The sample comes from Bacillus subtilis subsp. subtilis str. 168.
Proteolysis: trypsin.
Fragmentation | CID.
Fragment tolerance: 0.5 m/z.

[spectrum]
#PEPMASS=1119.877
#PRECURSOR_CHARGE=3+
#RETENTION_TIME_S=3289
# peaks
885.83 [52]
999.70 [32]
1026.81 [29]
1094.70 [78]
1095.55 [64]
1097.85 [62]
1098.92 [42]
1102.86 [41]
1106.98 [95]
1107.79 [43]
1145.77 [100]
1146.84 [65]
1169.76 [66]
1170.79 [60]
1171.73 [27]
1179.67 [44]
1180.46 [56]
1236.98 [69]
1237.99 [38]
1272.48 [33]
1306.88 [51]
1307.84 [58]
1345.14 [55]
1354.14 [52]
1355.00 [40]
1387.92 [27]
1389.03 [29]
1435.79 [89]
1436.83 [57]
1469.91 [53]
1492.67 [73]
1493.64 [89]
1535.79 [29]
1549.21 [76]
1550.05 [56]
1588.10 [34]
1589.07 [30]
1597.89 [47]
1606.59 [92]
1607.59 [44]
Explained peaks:
999.70 y8
1026.81 b17^2+
1145.77 b9
1146.84 b9 isotope
1169.76 y10
1170.79 y10 isotope
1180.46 b20^2+
1306.88 y11
1387.92 b11
1389.03 b11 isotope
1435.79 b24^2+
1469.91 y12
1606.59 b27^2+
ID: YNQLLRIEDQ[Deamidated]LAETAQ[Deamidated]YHGINSFYNLNK (30%); YNQLLRIEDQ[Deamidated]LAETAQYHGIN[Deamidated]SFYNLNK (15%); YN[Deamidated]QLLRIEDQLAETAQ[Deamidated]YHGINSFYNLNK (10%); YNQ[Deamidated]LLRIEDQLAETAQ[Deamidated]YHGINSFYNLNK (10%); other (35%)